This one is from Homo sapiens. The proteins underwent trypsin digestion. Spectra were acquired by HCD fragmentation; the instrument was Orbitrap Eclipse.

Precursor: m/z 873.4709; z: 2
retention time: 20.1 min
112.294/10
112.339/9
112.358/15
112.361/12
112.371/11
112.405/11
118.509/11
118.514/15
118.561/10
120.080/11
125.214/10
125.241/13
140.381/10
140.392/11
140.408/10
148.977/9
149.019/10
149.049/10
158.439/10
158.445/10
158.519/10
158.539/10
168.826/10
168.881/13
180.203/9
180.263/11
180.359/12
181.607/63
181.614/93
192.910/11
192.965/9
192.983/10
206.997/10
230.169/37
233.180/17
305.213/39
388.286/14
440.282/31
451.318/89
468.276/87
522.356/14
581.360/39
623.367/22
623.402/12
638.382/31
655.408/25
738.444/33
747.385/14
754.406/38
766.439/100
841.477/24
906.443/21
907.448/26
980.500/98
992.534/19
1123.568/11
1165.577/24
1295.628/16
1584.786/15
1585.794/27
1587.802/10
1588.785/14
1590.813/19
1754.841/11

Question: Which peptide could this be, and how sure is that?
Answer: (+304.21)-YLGQPEMGDK(+304.21), 99%

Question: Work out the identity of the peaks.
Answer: 451.318 is y1; 623.367 is y3; 754.406 is y4; 980.500 is y6; 1165.577 is y8; 468.276 is b1; 581.360 is b2; 638.382 is b3; 766.439 is b4; 992.534 is b6; 1123.568 is b7; 1295.628 is b9; 440.282 is a1; 738.444 is a4; 305.213 is tag ion

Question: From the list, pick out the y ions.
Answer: y1, y3, y4, y6 and y8.

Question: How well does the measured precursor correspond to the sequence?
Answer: Compared with the calculated m/z (873.4730), the error amounts to -2.4 ppm.

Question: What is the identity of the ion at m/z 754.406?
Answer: The identity of the m/z 754.406 peak is y4: the last 4 residues (MGDK), charge 1+.

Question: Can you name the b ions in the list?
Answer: b1, b2, b3, b4, b6, b7 and b9.